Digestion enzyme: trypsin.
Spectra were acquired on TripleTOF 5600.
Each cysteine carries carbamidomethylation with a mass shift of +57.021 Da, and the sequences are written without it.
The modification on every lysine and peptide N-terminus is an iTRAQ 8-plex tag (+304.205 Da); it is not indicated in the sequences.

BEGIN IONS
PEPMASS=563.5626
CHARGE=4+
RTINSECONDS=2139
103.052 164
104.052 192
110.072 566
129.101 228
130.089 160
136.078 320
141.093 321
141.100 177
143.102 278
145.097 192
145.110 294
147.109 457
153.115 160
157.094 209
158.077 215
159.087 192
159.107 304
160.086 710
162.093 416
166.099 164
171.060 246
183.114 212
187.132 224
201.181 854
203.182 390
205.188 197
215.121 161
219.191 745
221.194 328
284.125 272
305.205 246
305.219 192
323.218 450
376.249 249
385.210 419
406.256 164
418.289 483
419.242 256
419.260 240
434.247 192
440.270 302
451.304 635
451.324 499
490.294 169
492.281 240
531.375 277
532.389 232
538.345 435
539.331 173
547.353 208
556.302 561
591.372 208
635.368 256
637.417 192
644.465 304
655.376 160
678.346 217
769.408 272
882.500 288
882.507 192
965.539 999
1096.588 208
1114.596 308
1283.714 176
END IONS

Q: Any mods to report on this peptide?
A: No, none to report.

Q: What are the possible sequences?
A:
1. GGHVNLTMLGAMQVSK (confidence 90%)

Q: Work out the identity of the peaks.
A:
104.052 → M immonium
110.072 → H immonium
385.210 → b5²⁺
419.260 → b2
451.324 → y1
492.281 → b7²⁺
538.345 → y2
637.417 → y3
655.376 → b4
882.507 → b6
965.539 → b7-H2O
1096.588 → b8-H2O
1114.596 → b8

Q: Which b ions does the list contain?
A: b2, b4, b5, b6, b7 and b8.

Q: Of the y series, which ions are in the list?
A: y1, y2 and y3.

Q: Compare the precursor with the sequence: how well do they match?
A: The theoretical value, m/z 563.5682, yields a relative error of -10.0 ppm.

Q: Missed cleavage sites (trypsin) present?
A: None present.